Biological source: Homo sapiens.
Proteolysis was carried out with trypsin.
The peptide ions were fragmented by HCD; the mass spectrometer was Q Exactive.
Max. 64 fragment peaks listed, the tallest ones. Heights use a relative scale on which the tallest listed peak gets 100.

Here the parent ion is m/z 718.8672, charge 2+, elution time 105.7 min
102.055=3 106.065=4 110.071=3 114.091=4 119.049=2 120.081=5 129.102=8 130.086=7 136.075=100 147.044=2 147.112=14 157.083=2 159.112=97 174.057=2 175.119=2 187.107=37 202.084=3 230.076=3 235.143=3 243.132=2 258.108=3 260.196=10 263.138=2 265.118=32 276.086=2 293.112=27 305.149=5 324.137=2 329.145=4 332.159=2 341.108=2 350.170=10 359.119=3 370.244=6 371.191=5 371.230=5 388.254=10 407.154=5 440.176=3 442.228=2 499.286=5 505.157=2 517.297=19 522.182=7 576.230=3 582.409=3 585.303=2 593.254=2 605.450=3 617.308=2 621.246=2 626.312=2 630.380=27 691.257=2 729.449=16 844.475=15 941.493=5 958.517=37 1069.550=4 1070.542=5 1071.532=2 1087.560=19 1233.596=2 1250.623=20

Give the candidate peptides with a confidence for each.
SVYENDVLEQLK (confidence 0.99)

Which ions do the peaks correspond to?
imm. Y 136.08, a2 159.11, b2 187.11, y8 958.52, internal YE-CO 265.12, internal YE 293.11, y5 630.38, y10 1250.62, y4 517.30, y9 1087.56, y6 729.45, y7 844.48, y1 147.11, b3 350.17, y3 388.25, y2 260.20, y1-H2O 129.10, y1-NH3 130.09, internal YEND 522.18, y3-H2O 370.24, y9-NH3 1070.54, internal LEQ 371.19, y4-H2O 499.29, y3-NH3 371.23, y8-NH3 941.49, internal YEN 407.15, internal NDV 329.15, y9-H2O 1069.55, imm. E 102.06, internal VY-CO 235.14, b5-NH3 576.23, internal ND 230.08, internal END 359.12, internal EQ 258.11, internal LE 243.13, y10-NH3++ 617.31, b3-H2O 332.16, internal NDVL 442.23, internal VY 263.14, internal END-H2O 341.11, y10-NH3 1233.60, b6-NH3 691.26, b5 593.25

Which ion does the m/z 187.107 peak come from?
It is b2 at m/z 187.107: the first 2 residues (SV), charge 1+.

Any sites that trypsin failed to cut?
Missed cleavages: none.

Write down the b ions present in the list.
b2, b3 and b5.

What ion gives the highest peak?
Assignment for m/z 136.075: imm. Y, i.e. the immonium ion of tyrosine.